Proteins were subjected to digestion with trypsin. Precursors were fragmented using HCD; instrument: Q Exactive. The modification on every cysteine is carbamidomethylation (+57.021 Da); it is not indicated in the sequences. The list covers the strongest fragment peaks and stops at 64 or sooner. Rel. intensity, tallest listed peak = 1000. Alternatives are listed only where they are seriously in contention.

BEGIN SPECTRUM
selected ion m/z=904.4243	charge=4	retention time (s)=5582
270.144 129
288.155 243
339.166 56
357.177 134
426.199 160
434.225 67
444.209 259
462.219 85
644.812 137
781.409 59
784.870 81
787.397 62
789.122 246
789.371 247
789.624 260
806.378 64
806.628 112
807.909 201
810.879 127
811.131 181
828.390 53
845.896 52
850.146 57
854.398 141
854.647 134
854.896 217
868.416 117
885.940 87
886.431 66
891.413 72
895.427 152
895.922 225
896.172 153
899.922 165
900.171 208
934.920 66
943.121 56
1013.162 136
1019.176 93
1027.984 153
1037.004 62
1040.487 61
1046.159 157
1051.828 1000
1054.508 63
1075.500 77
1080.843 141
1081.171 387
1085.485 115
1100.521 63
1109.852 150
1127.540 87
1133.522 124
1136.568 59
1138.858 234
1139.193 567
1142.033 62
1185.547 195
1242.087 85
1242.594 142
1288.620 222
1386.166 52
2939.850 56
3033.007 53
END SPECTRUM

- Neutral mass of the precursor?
  The neutral mass is 3613.668 Da, from (m/z − 1.00728) × 4.

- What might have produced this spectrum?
  SLSSSPDNGSSLLSLDSVSS(ph)PTKPHGTDVTFASEK
Confidence in the match: strong, 95%

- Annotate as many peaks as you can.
  270.144: b3-H2O
288.155: b3
357.177: b4-H2O
434.225: y4
444.209: b5-H2O
462.219: b5
644.812: y12^2+
781.409: y7
807.909: y15^2+
828.390: y23^3+
854.398: b25^3+
885.940: y17-H3PO4^2+
891.413: y16^2+
899.922: precursor-H2O^4+
900.171: precursor-NH3^4+
934.920: y17^2+
943.121: y27^3+
1027.984: y19^2+
1051.828: y30^3+
1054.508: y10
1080.843: y31^3+
1081.171: y31^3+ isotope
1085.485: y20^2+
1109.852: y32^3+
1133.522: y21-NH3^2+
1136.568: y22-H3PO4^2+
1138.858: y33^3+
1139.193: y33^3+ isotope
1142.033: y21^2+
1185.547: y22^2+
1242.087: y23^2+
1242.594: y23^2+ isotope
1288.620: y12

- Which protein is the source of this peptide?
  Zinc finger CCCH domain-containing protein 56 (At5g12850, Q9LXV4), residues 202 to 236.